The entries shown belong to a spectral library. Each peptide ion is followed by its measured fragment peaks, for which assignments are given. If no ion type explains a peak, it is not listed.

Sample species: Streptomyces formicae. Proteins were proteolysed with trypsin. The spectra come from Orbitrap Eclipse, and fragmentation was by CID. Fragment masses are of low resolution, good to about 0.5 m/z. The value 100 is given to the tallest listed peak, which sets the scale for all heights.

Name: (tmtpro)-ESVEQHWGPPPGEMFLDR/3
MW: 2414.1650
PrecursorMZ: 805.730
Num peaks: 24
493.28 10 a2
507.77 59 b6++
531.26 10 y9++
550.22 13 y4
579.73 25 y10++
600.79 58 b7++
620.34 14 b3
629.30 91 b8++
677.82 24 b9++
701.32 10 y12++
749.47 53 b4
769.85 11 y13++
877.45 51 b5
878.37 10 b5 iso1
1014.47 26 b6
1061.53 18 y9
1121.01 17 b17++
1158.50 69 y10
1159.54 26 y10 iso1
1215.54 100 y11
1216.59 37 y11 iso1
1257.63 11 b8
1401.65 31 y12
1402.61 11 y12 iso1
Estimated confidence: 99%

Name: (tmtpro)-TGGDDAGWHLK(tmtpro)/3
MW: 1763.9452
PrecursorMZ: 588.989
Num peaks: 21
351.21 35 y3++
444.22 6 y4++
451.29 60 y1
472.81 6 y5++
508.28 100 y6++
564.36 62 y2
565.27 14 y2 iso1
565.80 16 y7++
601.26 37 b9++
635.31 13 b4
657.75 27 b10++
701.45 20 y3
702.46 6 y3 iso1
750.35 64 b5
751.39 13 b5 iso1
803.32 7 b6-H2O
821.31 5 b6
878.42 21 b7
879.35 7 b7 iso1
1064.46 32 b8
1065.49 12 b8 iso1
Estimated confidence: 99%

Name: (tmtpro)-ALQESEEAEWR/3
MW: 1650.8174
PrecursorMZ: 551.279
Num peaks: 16
361.18 62 y2
376.15 17 b1
417.25 37 b5++
472.72 100 b6-H2O++
489.22 34 b2
490.31 47 y3
518.29 42 y8++
537.26 29 b7-H2O++
561.26 63 y4
581.73 44 b8++
617.43 27 b3
646.33 41 b9++
690.36 71 y5
691.27 16 y5 iso1
746.27 35 b4
819.44 26 y6
Estimated confidence: 99%

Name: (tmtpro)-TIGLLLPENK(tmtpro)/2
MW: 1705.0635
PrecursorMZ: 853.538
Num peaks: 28
406.21 7 b1
451.26 6 y1
501.28 1 b2-H2O
519.32 7 b2
565.33 8 y2
576.33 6 b3
661.35 4 a4
689.48 18 b4
690.51 1 b4 iso1
694.37 2 y3
774.39 6 y4-NH3
791.48 100 y4
792.39 13 y4 iso1
802.53 39 b5
803.55 5 b5 iso1
844.46 5 prec-H2O++
904.56 25 y5
905.54 2 y5 iso1
915.57 78 b6
916.54 11 b6 iso1
1017.58 14 y6
1018.60 2 y6 iso1
1130.60 3 y7
1141.66 5 b8
1187.71 17 y8
1255.64 3 b9
1300.84 11 y9
1301.85 2 y9 iso1
Estimated confidence: 99%